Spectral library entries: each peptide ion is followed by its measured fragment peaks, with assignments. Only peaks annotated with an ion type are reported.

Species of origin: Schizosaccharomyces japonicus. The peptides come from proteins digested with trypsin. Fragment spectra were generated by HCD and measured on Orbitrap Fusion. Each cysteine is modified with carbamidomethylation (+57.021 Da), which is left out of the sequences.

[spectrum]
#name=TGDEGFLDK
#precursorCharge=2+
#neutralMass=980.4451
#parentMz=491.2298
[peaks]
m/z 131.081 intensité 16 (a2)
m/z 147.112 intensité 15 (y1)
m/z 159.076 intensité 36 (b2)
m/z 262.140 intensité 30 (y2)
m/z 274.103 intensité 20 (b3)
m/z 375.224 intensité 27 (y3)
m/z 579.315 intensité 52 (y5)
m/z 690.346 intensité 18 (y6-H2O)
m/z 708.357 intensité 59 (y6)
m/z 823.384 intensité 89 (y7)
m/z 880.403 intensité 100 (y8)
Est. probability: 99%

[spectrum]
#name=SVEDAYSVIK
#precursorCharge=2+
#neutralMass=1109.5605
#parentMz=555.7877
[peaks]
m/z 102.055 intensité 2 (imm. E)
m/z 129.102 intensité 3 (y1-H2O)
m/z 136.075 intensité 3 (imm. Y)
m/z 147.112 intensité 3 (y1)
m/z 159.112 intensité 58 (a2)
m/z 187.107 intensité 20 (b2)
m/z 260.196 intensité 6 (y2)
m/z 359.264 intensité 5 (y3)
m/z 446.297 intensité 12 (y4)
m/z 479.180 intensité 3 (int EDAY)
m/z 484.201 intensité 4 (b5-H2O)
m/z 609.361 intensité 11 (y5)
m/z 647.267 intensité 7 (b6-H2O)
m/z 665.286 intensité 2 (b6)
m/z 680.399 intensité 18 (y6)
m/z 795.425 intensité 28 (y7)
m/z 906.452 intensité 11 (y8-H2O)
m/z 924.466 intensité 100 (y8)
Est. probability: 99%